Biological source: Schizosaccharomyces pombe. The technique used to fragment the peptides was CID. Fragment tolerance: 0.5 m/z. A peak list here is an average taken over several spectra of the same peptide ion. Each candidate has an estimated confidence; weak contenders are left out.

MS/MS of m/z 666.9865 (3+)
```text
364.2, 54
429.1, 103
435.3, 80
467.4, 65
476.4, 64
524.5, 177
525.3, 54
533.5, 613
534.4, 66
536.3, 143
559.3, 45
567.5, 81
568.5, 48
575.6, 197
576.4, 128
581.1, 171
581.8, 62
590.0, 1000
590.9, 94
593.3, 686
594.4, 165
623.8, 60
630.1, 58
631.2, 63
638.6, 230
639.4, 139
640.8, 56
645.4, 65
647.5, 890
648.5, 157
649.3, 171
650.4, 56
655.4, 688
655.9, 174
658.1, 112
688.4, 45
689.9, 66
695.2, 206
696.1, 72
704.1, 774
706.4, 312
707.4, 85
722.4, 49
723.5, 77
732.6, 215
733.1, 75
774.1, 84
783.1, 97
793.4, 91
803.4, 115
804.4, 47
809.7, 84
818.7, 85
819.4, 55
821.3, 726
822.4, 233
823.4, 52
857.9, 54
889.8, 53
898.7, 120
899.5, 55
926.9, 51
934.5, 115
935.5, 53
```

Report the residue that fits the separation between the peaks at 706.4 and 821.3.
Delta = 114.9; match: aspartate (D) (residue mass 115.0).

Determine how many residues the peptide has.
Peptide length = 19 residues.

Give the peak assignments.
364.2,y3 +C(cam)GK
435.3,y4 +A
536.3,y5 +T
593.3,y6 +G
706.4,y7 +L
821.3,y8 +D
934.5,y9 +I
575.6,y11^2 +TN
857.9,y16^2
559.3,b5
722.4,b6 +Y
793.4,b7 +A
476.4,b9^2 +GT
533.5,b10^2 +N
590.0,b11^2 +I
647.5,b12^2 +D
704.1,b13^2 +L
732.6,b14^2 +G
783.1,b15^2 +T
818.7,b16^2 +A
688.4,y7-H2O
803.4,y8-H2O
774.1,b15-H2O^2
898.7,b17^2 or y17-H2O^2
594.4,y6 iso1
707.4,y7 iso1
822.4,y8 iso1
935.5,y9 iso1

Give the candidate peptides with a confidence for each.
ANVHHYAGTNIDLGTAC(cam)GK
Certainty: 99%

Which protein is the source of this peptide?
Large ribosomal subunit protein eL30A (rpl3001, P52808), residues 71 to 89.

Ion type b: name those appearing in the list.
b5, b6, b7, b9, b10, b11, b12, b13, b14, b15 and b16.

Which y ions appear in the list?
y3, y4, y5, y6, y7, y8, y9, y11 and y16.

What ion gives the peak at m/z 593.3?
You are looking at y6 at m/z 593.3, which corresponds to the last 6 residues (GTACGK), charge 1+.